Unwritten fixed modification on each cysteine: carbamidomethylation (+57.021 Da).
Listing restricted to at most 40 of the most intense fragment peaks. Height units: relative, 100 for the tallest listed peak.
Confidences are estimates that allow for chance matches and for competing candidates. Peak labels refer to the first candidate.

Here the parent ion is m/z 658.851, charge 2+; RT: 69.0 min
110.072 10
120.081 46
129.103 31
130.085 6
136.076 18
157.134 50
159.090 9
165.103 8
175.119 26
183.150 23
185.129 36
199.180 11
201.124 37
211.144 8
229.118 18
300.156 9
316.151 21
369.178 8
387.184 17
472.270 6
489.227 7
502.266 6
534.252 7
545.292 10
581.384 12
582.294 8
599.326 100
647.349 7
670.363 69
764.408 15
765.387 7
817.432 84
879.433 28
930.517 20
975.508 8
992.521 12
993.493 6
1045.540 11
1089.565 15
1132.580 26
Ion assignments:
| m/z | ion |
|---|---|
| 120.081 | immonium F |
| 157.134 | a2 |
| 175.119 | y1 |
| 185.129 | b2 |
| 201.124 | int LS |
| 229.118 | int DL |
| 316.151 | int LSD |
| 369.178 | b4-H2O |
| 387.184 | b4 |
| 582.294 | y6-NH3 |
| 599.326 | y6 |
| 670.363 | y7 |
| 817.432 | y8 |
| 930.517 | y9 |
| 1045.540 | y10 |
| 1132.580 | y11 |
Matches:
1) ALSDLFAPGNGVR - near certain
Molecular formula: C58H93N17O18; Theoretical neutral mass: 1315.6884 Da; Share of listed intensity explained: 67%; Bonds covered: 7 of 12

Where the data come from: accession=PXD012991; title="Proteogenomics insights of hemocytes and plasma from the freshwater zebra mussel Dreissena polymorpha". Organism: Dreissena polymorpha. Protease used: trypsin. These spectra were measured on Q Exactive.